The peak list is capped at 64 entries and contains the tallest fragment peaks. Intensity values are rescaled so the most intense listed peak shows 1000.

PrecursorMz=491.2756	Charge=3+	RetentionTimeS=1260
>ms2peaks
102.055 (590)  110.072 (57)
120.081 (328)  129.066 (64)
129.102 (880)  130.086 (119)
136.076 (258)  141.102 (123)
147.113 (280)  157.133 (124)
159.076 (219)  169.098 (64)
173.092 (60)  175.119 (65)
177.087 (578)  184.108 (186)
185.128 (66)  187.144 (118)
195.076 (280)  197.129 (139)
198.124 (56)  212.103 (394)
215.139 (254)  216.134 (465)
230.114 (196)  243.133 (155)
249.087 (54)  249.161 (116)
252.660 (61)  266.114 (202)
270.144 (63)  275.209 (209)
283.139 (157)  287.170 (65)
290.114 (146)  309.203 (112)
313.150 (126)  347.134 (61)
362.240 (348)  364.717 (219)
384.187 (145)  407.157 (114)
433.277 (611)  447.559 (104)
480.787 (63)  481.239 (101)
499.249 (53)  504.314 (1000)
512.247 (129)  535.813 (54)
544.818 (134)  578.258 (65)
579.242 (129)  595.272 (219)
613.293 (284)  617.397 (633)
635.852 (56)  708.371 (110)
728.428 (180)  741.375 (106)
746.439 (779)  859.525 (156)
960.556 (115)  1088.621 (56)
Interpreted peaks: 102.055 immonium E | 129.066 int GA | 129.102 y1-H2O | 130.086 y1-NH3 | 141.102 int PA-CO | 147.113 y1 | 157.133 int IA-CO | 159.076 int TG | 169.098 int PA | 173.092 int AT | 184.108 a2 | 185.128 int IA | 187.144 int TI-CO | 195.076 b2-NH3 | 197.129 int TI-H2O | 198.124 int SK-H2O | 212.103 b2 | 215.139 int TI | 216.134 int SK | 230.114 int ATG | 243.133 int IE | 252.660 y5^2 | 266.114 b3-NH3 | 270.144 int PAT | 275.209 y2 | 283.139 b3 | 287.170 int ASK | 309.203 y6^2 | 362.240 y3 | 364.717 y7-H2O^2 | 384.187 b4 | 433.277 y4 | 480.787 y9^2 | 499.249 int PATGAT | 504.314 y5 | 512.247 b6 | 535.813 y11-H2O^2 | 544.818 y11^2 | 613.293 b7 | 617.397 y6 | 708.371 b8-H2O | 728.428 y7-H2O | 746.439 y7 | 859.525 y8 | 1088.621 y11
Best hit: NPATGATIEIAASKK (prob. 95%)
PTMs: none
Calculated monoisotopic mass: 1470.8042 Da
Cleavages seen: 12 of 14
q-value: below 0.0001
From protein: DNA-binding protein HU (CCNA_02416, A0A0H3CAE3)
Measured neutral mass: 1470.805 Da
Order taken from the database: N1-P2, G5-A6

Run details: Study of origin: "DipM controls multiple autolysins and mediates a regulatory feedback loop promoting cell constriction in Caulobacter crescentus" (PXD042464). Species sampled: Caulobacter vibrioides. Recorded for this sample: strain: NA1000 derivative; material: cells; extract: anti-FLAG co-immunoprecipitation after formaldehyde crosslinking. Cleaved with trypsin. Spectra were acquired by HCD fragmentation; the instrument was Q Exactive Plus.